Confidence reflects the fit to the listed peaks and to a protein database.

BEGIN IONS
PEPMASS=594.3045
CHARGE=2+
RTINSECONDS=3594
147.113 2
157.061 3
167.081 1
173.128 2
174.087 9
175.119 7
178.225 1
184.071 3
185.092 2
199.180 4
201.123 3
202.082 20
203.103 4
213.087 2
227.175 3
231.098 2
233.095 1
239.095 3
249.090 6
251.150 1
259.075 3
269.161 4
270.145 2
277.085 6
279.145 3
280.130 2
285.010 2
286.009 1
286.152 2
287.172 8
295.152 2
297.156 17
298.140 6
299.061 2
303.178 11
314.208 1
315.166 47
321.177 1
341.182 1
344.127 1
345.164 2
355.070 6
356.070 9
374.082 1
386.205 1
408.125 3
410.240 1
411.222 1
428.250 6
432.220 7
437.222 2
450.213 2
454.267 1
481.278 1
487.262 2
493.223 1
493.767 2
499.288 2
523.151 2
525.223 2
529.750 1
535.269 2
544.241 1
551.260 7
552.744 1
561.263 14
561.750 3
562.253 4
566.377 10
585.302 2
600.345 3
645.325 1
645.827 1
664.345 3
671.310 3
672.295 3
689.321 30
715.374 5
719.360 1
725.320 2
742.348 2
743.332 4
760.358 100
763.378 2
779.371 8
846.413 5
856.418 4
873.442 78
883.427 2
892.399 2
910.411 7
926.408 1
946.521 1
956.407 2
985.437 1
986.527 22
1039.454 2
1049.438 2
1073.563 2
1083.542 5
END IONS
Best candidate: NSLLAQEEQR
ID confidence: 99%
PTMs: none
Monoisotopic mass: 1186.5942 Da
Matched intensity: 71%
Bonds covered: 9 of 9
Measured neutral mass: 1186.594 Da
Order not fixed by the main ion series: none
Fragment assignments: [(760.36, "y6"), (873.44, "y7"), (315.17, "b3"), (689.32, "y5"), (986.53, "y8"), (202.08, "b2"), (297.16, "b3-H2O"), (561.26, "y4"), (303.18, "y2"), (174.09, "a2"), (287.17, "a3"), (175.12, "y1"), (432.22, "y3"), (298.14, "b3-NH3"), (428.25, "b4"), (743.33, "y6-NH3"), (856.42, "y7-NH3"), (199.18, "int. LL-CO"), (671.31, "y5-H2O"), (672.30, "y5-NH3"), (201.12, "int. SL"), (227.18, "int. LL"), (184.07, "b2-H2O"), (173.13, "int. SL-CO"), (742.35, "y6-H2O"), (437.22, "y7²⁺"), (499.29, "b5"), (585.30, "precursor-H2O²⁺"), (286.15, "y2-NH3"), (493.77, "y8²⁺"), (345.16, "y5²⁺"), (1073.56, "y9"), (314.21, "int. SLL"), (411.22, "b4-NH3"), (544.24, "y4-NH3"), (410.24, "b4-H2O"), (481.28, "b5-H2O")]

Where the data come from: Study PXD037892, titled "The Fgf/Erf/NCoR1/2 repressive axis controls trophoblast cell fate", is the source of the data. The material is from Mus musculus. The sample: strain: TSGFP trophoblast stem cell line; material: trophoblast stem cells; genotype: Tbl1x-3xFlag overexpression; treatment: PD0325901; dose: 3 µM; extract: anti-FLAG co-immunoprecipitation of nuclear extract, on-bead digest; method: Orbitrap Fusion Lumos. Proteolysis: trypsin. MS/MS fragmentation: HCD.